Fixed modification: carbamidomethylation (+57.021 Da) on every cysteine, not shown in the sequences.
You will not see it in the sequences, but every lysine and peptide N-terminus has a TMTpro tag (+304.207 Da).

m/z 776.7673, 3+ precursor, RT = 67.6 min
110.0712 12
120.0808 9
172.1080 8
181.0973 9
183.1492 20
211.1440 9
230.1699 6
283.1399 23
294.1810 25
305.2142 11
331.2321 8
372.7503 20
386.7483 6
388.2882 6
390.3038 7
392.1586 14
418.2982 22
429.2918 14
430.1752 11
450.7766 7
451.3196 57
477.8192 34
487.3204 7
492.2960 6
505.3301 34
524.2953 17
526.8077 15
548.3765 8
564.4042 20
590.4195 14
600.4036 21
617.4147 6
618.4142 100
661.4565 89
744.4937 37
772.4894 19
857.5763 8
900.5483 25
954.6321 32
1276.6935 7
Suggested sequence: ISLPGQM[+15.9949]AGTPIT[+79.9663]PLK, confident
Modifications: oxidation on M7 and phosphorylation on T13
Error: -0.9 ppm
Bond coverage: 9 of 15
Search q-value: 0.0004
Organism: Homo sapiens
Measured neutral mass: 2327.280 Da
Stretches of unproven order: P4-G5, M7-T10, P11-T13
Fragment annotation:
b3	618.41
y3	661.46
y1	451.32
y4-H3PO4	744.49
b2	505.33
y6-H3PO4^2	477.82
y6-H3PO4	954.63
b6	900.55
int PGQ	283.14
b1	418.30
b3-H2O	600.40
y4-H3PO4^2	372.75
y2	564.40
int LP-CO	183.15
b5	772.49
y6^2	526.81
a3	590.42
y5-H3PO4^2	429.29
int PIT[+79.9663]	392.16
int PGQM[+15.9949]	430.18
intact tag	305.21
int LP	211.14
y5-H3PO4	857.58
y3^2	331.23
a1	390.30
b2-H2O	487.32
b10	1276.69

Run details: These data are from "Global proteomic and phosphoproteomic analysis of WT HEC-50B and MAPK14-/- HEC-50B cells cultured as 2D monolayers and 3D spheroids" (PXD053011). Source species: Homo sapiens. Sample details: strain: HEC-50B; material: cells; time: 12 days culture; extract: phosphopeptides (Fe-NTA enrichment); mixed conditions: wild type and MAPK14 knockout, 2D monolayer and 3D spheroid; fraction: 2. The protease here was trypsin. Acquisition: HCD on Orbitrap Exploris 480.